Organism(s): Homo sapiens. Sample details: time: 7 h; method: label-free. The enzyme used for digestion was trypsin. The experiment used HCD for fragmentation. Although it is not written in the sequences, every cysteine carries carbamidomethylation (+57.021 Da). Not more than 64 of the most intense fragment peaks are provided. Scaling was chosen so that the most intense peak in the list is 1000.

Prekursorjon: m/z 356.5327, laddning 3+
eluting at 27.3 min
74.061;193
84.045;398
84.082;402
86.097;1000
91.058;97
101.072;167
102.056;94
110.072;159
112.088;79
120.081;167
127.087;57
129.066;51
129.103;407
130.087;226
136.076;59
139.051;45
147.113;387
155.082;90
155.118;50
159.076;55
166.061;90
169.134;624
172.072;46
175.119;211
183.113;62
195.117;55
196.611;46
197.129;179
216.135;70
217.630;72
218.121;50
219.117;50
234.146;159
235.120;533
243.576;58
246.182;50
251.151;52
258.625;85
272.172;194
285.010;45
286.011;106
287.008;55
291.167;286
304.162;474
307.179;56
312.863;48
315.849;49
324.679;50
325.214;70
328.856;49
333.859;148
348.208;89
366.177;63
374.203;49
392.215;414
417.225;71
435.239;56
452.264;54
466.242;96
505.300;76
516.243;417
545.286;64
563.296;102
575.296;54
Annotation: 147.113 = y1; 74.061 = y1++; 234.146 = y2; 291.167 = y3; 392.215 = y4; 196.611 = y4++; 505.300 = y5; 235.120 = b2; 348.208 = b3; 435.239 = b4; 218.121 = b4++; 563.296 = b5; 129.103 = y1-H2O; 130.087 = y1-NH3; 216.135 = y2-H2O; 374.203 = y4-H2O; 417.225 = b4-H2O; 545.286 = b5-H2O; 159.076 = int. TG; 251.151 = int. HL; 466.242 = int. HLSQ; 84.045 = imm(Q-NH3); 84.082 = imm(K-NH3); 86.097 = imm(L/I); 101.072 = imm(Q); 110.072 = imm(H)
Putative peptide: PHLSQLTGSK (0.99)
Molecular formula: C46H78N14O15; Monoisotopic mass: 1066.5771 Da; Mass error: -0.8 ppm